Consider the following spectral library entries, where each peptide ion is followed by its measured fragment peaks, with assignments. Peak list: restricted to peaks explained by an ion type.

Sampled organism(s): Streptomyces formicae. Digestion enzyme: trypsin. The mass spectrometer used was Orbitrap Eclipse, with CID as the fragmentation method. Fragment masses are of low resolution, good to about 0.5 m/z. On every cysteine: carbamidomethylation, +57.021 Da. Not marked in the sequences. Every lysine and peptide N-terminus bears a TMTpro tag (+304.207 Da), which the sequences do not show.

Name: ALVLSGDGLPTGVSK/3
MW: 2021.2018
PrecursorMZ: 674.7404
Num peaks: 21
446.74 100 y6++
451.32 35 y1
452.28 4 y1 M+1
509.32 36 b8++
538.35 53 y2
539.28 6 y2 M+1
565.79 47 b9++
588.42 9 b3
637.42 10 y3
693.42 5 b12++
694.32 11 y4
701.37 7 b4
742.92 51 b13++
786.48 23 b14++
874.50 5 y6-H2O
892.59 64 y6
893.50 17 y6 M+1
1017.63 19 b8
1018.44 4 b8 M+1
1130.67 75 b9
1131.67 31 b9 M+1
Assignment confidence: confident, 99%

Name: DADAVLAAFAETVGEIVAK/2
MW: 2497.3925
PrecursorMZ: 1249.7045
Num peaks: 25
451.30 29 y1
522.32 44 y2
606.29 65 b3
621.41 33 y3
677.32 43 b4
734.47 29 y4
776.36 73 b5
777.37 36 b5 M+1
889.52 64 b6
890.49 44 b6 M+1
920.56 100 y6
921.56 60 y6 M+1
960.54 90 b7
961.43 46 b7 M+1
1031.59 90 b8
1032.48 57 b8 M+1
1120.70 38 y8
1121.61 25 y8 M+1
1178.65 59 b9
1320.71 49 y10
1378.66 39 b11
1467.80 46 y11
1538.84 46 y12
1609.86 27 y13
1722.97 25 y14
Assignment confidence: confident, 99%

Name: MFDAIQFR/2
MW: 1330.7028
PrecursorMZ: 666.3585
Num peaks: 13
305.20 9 y2-NH3
436.27 12 b1
616.36 12 y5-H2O
634.36 100 y5
635.33 16 y5 M+1
657.39 27 p-H2O++
698.33 79 b3
699.24 8 b3 M+1
769.35 16 b4
882.45 22 b5
896.43 14 y7
1010.50 18 b6
1157.57 8 b7
Assignment confidence: confident, 99%